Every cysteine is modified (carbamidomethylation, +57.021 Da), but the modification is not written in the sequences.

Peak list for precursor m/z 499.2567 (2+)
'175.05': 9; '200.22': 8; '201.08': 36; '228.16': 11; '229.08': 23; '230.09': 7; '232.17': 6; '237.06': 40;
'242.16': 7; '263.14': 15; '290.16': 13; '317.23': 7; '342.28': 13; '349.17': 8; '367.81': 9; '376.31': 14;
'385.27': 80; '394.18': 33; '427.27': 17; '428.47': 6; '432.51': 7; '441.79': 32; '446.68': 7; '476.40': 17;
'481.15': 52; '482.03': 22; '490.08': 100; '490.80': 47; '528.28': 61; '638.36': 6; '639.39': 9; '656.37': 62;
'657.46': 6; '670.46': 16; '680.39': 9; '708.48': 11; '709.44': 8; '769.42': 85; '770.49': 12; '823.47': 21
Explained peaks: 175.05 y1 | 290.16 y2 | 427.27 y3 | 528.28 y4 | 656.37 y5 | 769.42 y6 | 385.27 y6^2 | 441.79 y7^2 | 229.08 b2 | 342.28 b3 | 708.48 b6 | 823.47 b7 | 638.36 y5-H2O | 639.39 y5-NH3 | 376.31 y6-H2O^2 | 201.08 a2 | 680.39 a6 | 490.08 p-H2O^2 | 657.46 y5 M+1 | 770.49 y6 M+1
Suggested sequence: DILQTHDR (99%)
Modifications: none
Matched intensity: 65%
Backbone bonds with an ion: 7 of 7
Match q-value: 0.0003
Protein: Chemotaxis protein CheA (cheA, P29072)
Position in protein: 572-579
Observed mass: 996.499 Da
Order not shown by the fragments: none

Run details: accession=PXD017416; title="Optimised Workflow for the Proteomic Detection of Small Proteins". The material is from Bacillus subtilis subsp. subtilis str. 168. The sample: strain: 168 trp+; material: cells; extract: trypsin digest; method: LTQ Orbitrap Elite, CID. The digest was prepared with trypsin. Fragmentation mode: CID. The fragment scans are low resolution (about ±0.5 m/z).